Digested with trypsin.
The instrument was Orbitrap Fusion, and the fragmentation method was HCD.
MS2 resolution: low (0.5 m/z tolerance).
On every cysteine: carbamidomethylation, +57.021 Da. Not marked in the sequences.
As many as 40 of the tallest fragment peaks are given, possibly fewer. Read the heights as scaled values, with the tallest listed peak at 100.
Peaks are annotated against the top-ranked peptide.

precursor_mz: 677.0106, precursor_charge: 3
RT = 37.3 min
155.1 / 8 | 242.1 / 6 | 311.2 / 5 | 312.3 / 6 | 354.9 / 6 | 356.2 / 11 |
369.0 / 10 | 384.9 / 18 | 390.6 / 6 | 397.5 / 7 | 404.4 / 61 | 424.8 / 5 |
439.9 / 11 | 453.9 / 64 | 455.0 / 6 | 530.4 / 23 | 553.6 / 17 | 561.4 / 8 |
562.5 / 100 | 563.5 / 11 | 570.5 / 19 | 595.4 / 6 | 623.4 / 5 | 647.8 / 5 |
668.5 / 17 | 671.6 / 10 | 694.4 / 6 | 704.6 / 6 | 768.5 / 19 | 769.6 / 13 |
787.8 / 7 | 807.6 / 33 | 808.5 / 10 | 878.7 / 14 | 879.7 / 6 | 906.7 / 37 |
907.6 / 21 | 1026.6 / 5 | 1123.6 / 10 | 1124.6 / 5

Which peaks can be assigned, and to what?
y4 570.5 | y6 +PT 768.5 | y6^2 384.9 | y9 +GSN 1026.6 | y10 +P 1123.6 | y10^2 562.5 | b5 623.4 | b5^2 312.3 | b6^2 +L 369.0 | b7 +A 807.6 | b7^2 404.4 | b8 +V 906.7 | y10-H2O^2 553.6 | a5 595.4 | a8 878.7 | b8^2 or b13^3 453.9 | b7 M+1 808.5 | b8 M+1 907.6 | y10 M+1 1124.6

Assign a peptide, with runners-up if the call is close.
LHRSELAVPGSNPTFM[+15.9949]EK (0.99)

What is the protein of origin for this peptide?
CoA ester lyase (mclA, P71503), residues 13 to 30.

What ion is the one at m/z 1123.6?
Identity of m/z 1123.6: y10 - the last 10 residues (PGSNPTFMEK), charge 1+.

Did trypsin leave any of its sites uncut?
Yes, 1: after R3.